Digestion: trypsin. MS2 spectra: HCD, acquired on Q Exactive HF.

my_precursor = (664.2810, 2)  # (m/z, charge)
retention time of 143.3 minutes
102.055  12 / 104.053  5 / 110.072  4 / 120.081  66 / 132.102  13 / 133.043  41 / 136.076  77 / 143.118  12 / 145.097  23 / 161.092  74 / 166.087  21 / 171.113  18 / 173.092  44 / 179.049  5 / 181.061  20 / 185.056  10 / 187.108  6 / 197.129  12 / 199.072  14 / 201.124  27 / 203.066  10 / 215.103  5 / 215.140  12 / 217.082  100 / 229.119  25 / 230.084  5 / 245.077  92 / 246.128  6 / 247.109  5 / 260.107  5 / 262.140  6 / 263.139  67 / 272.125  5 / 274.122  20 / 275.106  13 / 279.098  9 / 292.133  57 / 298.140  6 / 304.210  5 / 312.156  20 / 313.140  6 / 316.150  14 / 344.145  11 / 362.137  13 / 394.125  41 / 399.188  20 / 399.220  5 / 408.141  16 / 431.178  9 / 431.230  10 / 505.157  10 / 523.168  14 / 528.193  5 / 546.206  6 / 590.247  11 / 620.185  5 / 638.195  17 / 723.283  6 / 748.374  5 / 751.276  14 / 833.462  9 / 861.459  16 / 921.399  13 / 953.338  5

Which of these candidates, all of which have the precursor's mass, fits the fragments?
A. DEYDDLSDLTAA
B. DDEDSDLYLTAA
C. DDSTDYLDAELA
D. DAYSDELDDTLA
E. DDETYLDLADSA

Candidate A, DEYDDLSDLTAA. The counts of b and y ions that match are 8 for A, 3 for B, 0 for C, 0 for D and 0 for E.

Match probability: 99%
Ion assignments: 102.055: Imm-E | 136.076: Imm-Y | 161.092: y2 | 217.082: a2 | 245.077: b2 | 262.140: y3 | 298.140: int(DLS-18) | 316.150: int(DLS) | 344.145: int(DDL) | 394.125: int(YDD) | 408.141: b3 | 431.178: int(DDLS) | 505.157: b4-18 | 523.168: b4 | 620.185: b5-18 | 638.195: b5 | 723.283: a6 | 751.276: b6 | 953.338: b8